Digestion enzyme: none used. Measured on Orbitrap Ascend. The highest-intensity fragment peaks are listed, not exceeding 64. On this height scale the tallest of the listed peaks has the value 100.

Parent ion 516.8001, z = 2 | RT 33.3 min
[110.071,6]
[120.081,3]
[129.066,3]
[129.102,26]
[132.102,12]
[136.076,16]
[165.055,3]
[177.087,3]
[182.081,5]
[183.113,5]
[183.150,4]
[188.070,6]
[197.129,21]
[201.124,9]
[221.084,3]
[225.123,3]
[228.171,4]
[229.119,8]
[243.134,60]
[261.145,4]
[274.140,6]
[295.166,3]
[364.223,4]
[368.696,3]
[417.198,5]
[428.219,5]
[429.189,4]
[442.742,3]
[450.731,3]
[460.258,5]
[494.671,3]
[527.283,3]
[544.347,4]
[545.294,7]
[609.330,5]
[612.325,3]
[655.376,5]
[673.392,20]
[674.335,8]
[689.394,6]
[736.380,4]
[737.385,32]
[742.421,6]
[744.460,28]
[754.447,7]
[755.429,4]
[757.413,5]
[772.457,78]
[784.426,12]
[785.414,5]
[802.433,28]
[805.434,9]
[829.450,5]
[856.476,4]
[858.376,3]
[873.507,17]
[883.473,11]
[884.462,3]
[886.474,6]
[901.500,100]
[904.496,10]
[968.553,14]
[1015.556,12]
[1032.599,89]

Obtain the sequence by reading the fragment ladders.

The precursor has m/z 516.8001 and charge 2+, which gives a neutral mass of 1031.586 Da.

y ladder, read from the C-terminal end, beginning with water plus a proton (19.018):
y1 132.102: +113.084 = L/I
y2 261.145: +129.043 = E
y 805.434: +544.289 = an unassigned stretch
y 904.496: +99.062 = V
Remaining mass between the last y ion and MH+: 128.10 = K

From the N-terminus, the b series, with one proton (1.007) as its origin:
b2 228.171: +227.164 = possibly K + V
b 544.347: +316.176 = an unassigned stretch
b 673.392: +129.045 = E
b 772.457: +99.065 = V
b 901.500: +129.043 = E
Remainder from the last b ion to MH+ minus water: 113.08 = L/I

The steps fix KV[gap 316.176]EVEL, where a mass stands for residues that they leave open. Read L as L or I.

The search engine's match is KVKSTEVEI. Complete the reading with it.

Gap 316.176 -> KST (316.175)
Peptide mass: 1031.586 Da (calculated).

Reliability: almost certain, 99%
Labelled peaks: 132.102 = y1 | 261.145 = y2 | 805.434 = y7 | 904.496 = y8 | 228.171 = b2 | 544.347 = b5 | 673.392 = b6 | 772.457 = b7 | 901.500 = b8 | 243.134 = y2-H2O | 655.376 = b6-H2O | 754.447 = b7-H2O | 755.429 = b7-NH3 | 442.742 = b8-NH3^2 | 744.460 = a7 | 873.507 = a8 | 1032.599 = p | 201.124 = int(EV-CO) | 229.119 = int(EV) | 417.198 = int(STEV)